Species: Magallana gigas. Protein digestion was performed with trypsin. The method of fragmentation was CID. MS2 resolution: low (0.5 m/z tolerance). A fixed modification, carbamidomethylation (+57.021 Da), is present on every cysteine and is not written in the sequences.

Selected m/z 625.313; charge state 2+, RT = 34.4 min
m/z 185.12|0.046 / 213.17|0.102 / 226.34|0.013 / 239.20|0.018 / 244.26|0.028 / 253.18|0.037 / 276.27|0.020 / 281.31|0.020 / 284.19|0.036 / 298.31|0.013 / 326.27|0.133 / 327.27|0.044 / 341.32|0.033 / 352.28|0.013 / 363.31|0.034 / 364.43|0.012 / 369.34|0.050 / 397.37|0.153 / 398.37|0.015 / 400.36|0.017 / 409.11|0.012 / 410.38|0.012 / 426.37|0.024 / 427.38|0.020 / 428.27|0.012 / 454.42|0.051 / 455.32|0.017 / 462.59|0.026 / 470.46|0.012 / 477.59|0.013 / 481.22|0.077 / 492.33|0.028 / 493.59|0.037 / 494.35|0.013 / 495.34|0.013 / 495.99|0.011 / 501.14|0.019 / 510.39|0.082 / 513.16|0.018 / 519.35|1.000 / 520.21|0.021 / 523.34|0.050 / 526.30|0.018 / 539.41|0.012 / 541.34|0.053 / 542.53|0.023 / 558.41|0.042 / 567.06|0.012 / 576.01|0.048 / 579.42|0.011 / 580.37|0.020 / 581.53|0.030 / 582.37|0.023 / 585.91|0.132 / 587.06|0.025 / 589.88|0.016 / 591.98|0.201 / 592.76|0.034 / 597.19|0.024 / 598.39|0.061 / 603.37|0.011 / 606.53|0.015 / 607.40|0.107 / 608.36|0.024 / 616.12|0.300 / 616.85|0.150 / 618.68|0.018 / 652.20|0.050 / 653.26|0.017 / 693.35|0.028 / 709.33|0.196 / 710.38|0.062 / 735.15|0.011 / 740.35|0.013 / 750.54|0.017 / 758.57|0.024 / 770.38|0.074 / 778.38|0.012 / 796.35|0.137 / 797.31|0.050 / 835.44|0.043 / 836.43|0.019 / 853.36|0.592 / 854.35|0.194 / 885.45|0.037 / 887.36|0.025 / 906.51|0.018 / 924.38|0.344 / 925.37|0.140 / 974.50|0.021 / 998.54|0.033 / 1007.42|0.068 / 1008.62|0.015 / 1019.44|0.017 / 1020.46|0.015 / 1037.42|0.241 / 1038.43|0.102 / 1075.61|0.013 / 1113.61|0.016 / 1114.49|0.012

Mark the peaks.
y2 +TR 276.27; y3 +S 363.31; y4 +E 492.33; y5 +C 652.20; y6 +G 709.33; y7 +S 796.35; y8 +G 853.36; y9 +A 924.38; y10 +L 1037.42; y10^2 519.35; b2 +VI 213.17; b3 +L 326.27; b4 +A 397.37; b5 +G 454.42; b6 +S 541.34; b7 +G 598.39; b9 +CE 887.36; b10 +S 974.50; y8-H2O 835.44; y10-H2O^2 510.39; b6-H2O 523.34; a2 185.12; a4 369.34; a5 426.37; prec-H2O^2 616.12; y3 iso1 364.43; b4 iso1 398.37; b5 iso1 455.32; b6 iso1 542.53; y5 iso1 653.26; y6 iso1 710.38; y7 iso1 797.31; y8-H2O iso1 836.43; y8 iso1 854.35; y9 iso1 925.37; y10 iso1 1038.43

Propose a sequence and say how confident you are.
VILAGSGCESTR [high, 99%]